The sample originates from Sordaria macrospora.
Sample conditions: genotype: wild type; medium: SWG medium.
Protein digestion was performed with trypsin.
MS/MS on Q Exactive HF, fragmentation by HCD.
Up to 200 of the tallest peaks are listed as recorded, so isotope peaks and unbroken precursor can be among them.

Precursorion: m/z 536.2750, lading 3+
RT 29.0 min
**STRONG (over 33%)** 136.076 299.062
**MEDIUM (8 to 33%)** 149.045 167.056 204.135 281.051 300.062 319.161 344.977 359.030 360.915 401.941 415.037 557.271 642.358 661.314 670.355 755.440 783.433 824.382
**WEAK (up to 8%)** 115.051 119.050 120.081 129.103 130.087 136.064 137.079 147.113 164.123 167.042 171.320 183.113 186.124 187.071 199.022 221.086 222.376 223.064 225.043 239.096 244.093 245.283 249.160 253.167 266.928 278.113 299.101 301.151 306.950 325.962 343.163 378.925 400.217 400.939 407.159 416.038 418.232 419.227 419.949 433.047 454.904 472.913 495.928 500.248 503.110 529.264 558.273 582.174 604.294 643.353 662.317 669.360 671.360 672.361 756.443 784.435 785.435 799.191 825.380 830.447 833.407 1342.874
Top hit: LRDDGILYGGEVDGK (high, 99%)
Mods: none
Calculated mass: 1605.7999 Da
Explained intensity: 46%
Bond coverage: 10 of 14
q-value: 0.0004
Fragment matches:
y1 147.113
y2 204.135
y3 319.161
y4 418.232
y6 604.294
y7 661.314
y8 824.382
b4 500.248
b5 557.271
b6 670.355
b7 783.433
y1-H2O 129.103
y1-NH3 130.087
y2-H2O 186.124
y3-H2O 301.151
y4-H2O 400.217
y5-H2O 529.264
b2-NH3 253.167
a6 642.358
a7 755.440
int(GGE) 244.093
int(YGG) 278.113
int(GGEV) 343.163
int(YGGE) 407.159
immonium Y 136.076
immonium Y M+1 137.079
b5 M+1 558.273
y7 M+1 662.317
b6 M+1 671.360
b6 M+2 672.361
a7 M+1 756.443
b7 M+1 784.435
b7 M+2 785.435
y8 M+1 825.380